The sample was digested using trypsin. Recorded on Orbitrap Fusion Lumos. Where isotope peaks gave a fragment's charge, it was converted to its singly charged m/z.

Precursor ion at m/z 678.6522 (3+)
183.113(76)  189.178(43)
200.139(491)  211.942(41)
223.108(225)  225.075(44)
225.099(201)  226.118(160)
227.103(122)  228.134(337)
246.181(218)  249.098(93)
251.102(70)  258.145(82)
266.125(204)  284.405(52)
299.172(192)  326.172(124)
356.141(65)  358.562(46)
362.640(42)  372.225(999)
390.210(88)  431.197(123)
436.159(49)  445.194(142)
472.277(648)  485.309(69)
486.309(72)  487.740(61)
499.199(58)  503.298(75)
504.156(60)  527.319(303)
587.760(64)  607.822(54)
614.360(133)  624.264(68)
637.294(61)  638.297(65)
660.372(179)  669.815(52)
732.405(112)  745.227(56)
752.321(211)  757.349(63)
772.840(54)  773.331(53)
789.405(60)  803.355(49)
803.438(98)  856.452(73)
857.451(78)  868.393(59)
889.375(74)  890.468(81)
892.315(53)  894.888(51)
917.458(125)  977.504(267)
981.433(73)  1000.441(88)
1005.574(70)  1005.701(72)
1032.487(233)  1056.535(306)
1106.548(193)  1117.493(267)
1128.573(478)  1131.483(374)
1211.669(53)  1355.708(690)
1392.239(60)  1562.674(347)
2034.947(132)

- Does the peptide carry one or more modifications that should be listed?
  No modification to report.

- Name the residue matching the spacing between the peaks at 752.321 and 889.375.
  The gap comes to 137.054. The residue that fits is histidine (H), residue mass 137.059.

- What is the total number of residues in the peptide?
  It has 18 residues.

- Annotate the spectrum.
  246.181 y_2, 472.277 y_4, 789.405 y_7, 917.458 y_9, 1032.487 y_10, 266.125 b_2, 637.294 b_5, 752.321 b_6, 889.375 b_7, 445.194 b_7++, 1117.493 b_9, 587.760 b_10++, 1562.674 b_14, 894.888 b_16++, 249.098 b_2-NH3, 772.840 b_14-H2O++, 773.331 b_14-NH3++, 326.172 internal PEV

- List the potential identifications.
    HQIEEDHLDGATTDPEVK, high, 99%